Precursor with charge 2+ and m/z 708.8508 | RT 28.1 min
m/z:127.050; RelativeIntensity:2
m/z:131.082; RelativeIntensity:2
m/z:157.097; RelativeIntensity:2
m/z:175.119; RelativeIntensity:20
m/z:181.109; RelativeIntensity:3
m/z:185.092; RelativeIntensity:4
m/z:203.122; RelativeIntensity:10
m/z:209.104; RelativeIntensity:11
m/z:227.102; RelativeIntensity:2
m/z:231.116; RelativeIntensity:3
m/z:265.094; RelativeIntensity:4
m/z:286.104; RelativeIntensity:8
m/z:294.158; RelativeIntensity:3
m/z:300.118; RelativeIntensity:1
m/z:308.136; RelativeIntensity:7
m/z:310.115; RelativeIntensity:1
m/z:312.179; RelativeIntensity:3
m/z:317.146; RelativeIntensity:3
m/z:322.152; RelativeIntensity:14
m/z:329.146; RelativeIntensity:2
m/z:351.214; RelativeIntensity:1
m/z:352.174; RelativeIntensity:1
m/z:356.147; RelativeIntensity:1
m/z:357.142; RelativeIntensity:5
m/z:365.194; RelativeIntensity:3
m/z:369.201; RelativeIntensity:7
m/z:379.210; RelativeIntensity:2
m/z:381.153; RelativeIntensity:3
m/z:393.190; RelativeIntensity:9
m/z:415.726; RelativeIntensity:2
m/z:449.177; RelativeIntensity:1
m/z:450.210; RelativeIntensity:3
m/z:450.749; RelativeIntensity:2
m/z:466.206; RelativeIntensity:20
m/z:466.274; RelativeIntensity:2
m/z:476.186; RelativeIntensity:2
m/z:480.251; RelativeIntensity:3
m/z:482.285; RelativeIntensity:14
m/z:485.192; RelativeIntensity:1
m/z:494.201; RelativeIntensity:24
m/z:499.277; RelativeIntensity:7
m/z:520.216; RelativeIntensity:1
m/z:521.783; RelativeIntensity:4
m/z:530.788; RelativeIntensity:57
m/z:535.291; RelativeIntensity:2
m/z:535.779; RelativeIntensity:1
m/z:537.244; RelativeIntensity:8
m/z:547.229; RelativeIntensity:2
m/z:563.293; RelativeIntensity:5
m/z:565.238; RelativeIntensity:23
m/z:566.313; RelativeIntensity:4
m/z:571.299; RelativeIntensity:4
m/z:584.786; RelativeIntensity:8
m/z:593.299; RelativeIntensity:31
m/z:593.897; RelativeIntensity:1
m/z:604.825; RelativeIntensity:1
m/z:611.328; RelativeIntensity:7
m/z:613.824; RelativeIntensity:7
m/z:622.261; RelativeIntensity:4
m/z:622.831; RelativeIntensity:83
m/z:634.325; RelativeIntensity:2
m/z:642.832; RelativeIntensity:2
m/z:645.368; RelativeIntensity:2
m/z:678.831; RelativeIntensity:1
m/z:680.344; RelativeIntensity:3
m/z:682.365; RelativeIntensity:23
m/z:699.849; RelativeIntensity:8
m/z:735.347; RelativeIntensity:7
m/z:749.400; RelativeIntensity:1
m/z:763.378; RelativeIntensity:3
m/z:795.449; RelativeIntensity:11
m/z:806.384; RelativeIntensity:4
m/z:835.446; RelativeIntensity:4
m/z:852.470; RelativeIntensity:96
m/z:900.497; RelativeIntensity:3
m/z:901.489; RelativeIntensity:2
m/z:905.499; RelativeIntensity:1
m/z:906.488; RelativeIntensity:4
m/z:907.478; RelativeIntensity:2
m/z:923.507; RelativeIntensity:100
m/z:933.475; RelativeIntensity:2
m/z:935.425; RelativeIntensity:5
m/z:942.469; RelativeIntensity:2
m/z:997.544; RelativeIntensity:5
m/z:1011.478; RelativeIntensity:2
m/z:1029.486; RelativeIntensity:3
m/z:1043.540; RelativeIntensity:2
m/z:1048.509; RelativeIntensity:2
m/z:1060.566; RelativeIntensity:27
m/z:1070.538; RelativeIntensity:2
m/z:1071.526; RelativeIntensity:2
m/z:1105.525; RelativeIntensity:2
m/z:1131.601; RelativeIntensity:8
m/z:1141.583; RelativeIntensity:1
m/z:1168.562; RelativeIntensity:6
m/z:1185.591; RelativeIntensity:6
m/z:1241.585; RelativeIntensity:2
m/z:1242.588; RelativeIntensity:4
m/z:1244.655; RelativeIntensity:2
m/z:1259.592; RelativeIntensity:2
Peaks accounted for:
175.119,y1
312.179,y2
369.201,y3
482.285,y4
611.328,y5
682.365,y6
795.449,y7
852.470,y8
923.507,y9
1060.566,y10
530.788,y10++
1131.601,y11
1244.655,y12
622.831,y12++
680.344,y13++
286.104,b3
357.142,b4
494.201,b5
565.238,b6
622.261,b7
735.347,b8
806.384,b9
935.425,b10
1048.509,b11
1105.525,b12
1242.588,b13
352.174,y3-NH3
835.446,y8-NH3
905.499,y9-H2O
906.488,y9-NH3
1043.540,y10-NH3
521.783,y10-H2O++
613.824,y12-H2O++
476.186,b5-H2O
547.229,b6-H2O
329.146,a4
466.206,a5
537.244,a6
699.849,p-H2O++
157.097,int. P[+15.9949]A-CO
181.109,int. AH-CO
185.092,int. P[+15.9949]A
209.104,int. AH
300.118,int. DP[+15.9949]A
322.152,int. P[+15.9949]AH
379.210,int. HAGL
393.190,int. P[+15.9949]AHA
450.210,int. P[+15.9949]AHAG
563.293,int. P[+15.9949]AHAGL
Best candidate: GDP[+15.9949]AHAGLAELGHR (high, 90%)
PTMs: oxidation on P3 | Elemental formula: C59H93N21O20 | Intensity explained: 80% | Backbone bonds with an ion: 13 of 13 | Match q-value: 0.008

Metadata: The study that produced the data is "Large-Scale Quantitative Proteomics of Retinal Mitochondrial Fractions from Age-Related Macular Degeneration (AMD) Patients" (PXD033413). The material is from Homo sapiens. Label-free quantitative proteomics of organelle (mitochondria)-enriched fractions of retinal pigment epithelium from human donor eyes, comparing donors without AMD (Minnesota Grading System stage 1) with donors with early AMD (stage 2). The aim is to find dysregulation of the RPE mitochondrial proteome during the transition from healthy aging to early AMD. Experimental condition: material: retinal pigment epithelium, organelle-enriched fraction; clinical group: no AMD (Minnesota Grading System stage 1). The proteins were cleaved with trypsin. Data acquired on Orbitrap Fusion Lumos.